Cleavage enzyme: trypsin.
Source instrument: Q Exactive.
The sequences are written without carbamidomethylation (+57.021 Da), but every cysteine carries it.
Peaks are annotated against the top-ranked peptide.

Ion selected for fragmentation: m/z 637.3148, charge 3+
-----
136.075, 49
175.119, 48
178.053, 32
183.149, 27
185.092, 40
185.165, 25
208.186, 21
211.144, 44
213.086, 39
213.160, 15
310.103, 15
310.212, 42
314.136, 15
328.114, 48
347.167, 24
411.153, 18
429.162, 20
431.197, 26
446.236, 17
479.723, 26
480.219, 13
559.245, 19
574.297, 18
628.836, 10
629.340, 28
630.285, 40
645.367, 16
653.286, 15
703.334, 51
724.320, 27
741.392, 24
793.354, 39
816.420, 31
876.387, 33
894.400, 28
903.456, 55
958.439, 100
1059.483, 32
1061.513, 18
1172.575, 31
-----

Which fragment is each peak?
y8 at 958.439, imm(Y) at 136.075, b3 at 328.114, y1 at 175.119, PL internal at 211.144, PLV internal at 310.212, a2 at 185.092, b2 at 213.086, y9 at 1059.483, y10 at 1172.575, b12^2 at 629.340, y6 at 724.320, PL-28 internal at 183.149, y8^2 at 479.723, y7^2 at 431.197, LV-28 internal at 185.165, y13^2 at 741.392, b4 at 429.162, b4-18 at 411.153, PDT internal at 314.136, y5 at 653.286, b3-18 at 310.103, LV internal at 213.160

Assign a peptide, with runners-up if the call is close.
DPDTPLVLTPHAGEYER
Est. probability: 99%
Another precursor seems to contribute: RTDADAYTLSLEQVGDR, 3+, precursor 637.31. Ions: y3 at 347.167, y4 at 446.236, b5 at 559.245, y5 at 574.297, b6 at 630.285, y6 at 703.334, b7 at 793.354, y7 at 816.420, b8 at 894.400, y8 at 903.456